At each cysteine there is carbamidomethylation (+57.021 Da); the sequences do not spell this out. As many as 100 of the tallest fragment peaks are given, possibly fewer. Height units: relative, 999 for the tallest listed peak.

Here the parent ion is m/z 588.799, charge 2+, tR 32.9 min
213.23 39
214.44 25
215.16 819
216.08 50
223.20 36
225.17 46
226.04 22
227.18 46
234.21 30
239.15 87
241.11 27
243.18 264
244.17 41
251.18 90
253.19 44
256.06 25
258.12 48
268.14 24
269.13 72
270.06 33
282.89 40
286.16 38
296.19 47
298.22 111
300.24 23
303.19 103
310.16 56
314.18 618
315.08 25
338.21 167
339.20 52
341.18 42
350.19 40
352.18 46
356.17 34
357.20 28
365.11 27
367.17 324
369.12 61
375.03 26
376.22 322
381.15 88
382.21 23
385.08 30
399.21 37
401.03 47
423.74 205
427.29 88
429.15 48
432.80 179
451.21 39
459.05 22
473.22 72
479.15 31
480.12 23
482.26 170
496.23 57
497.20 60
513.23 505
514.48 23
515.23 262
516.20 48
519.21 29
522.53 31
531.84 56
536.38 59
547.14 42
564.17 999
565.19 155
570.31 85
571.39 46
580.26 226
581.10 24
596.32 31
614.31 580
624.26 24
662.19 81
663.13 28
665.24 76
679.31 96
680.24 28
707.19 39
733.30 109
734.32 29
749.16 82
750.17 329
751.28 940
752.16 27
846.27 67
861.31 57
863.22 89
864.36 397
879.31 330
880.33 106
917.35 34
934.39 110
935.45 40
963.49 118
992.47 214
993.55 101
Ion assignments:
338.21,y2 +YR
564.17,y4 +PE
679.31,y5 +D
750.17,y6 +A
879.31,y7 +E
992.47,y8 +L
298.22,b3 +ALL
427.29,b4 +E
662.19,y5-NH3
733.30,y6-NH3
861.31,y7-H2O
399.21,a4
565.19,y4 isotope
663.13,y5-NH3 isotope
680.24,y5 isotope
734.32,y6-NH3 isotope
880.33,y7 isotope
993.55,y8 isotope
Possible identities: {"ALLEADPEYR": "85%", "ELANSFPDGVK": "10%"}
Mods: none; Bond coverage: 6 of 9; Order not shown by the fragments: A1-L2, P7-E8, Y9-R10

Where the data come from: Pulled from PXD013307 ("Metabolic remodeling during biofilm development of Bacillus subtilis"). Sample organism: Bacillus subtilis subsp. subtilis NCIB 3610 = ATCC 6051 = DSM 10. The sample: strain: NCIB 3610; material: pellicle biofilm cells; time: 32 h. Digested with trypsin. Precursor fragmentation: HCD. Low-resolution MS/MS; allow 0.5 m/z on fragment masses.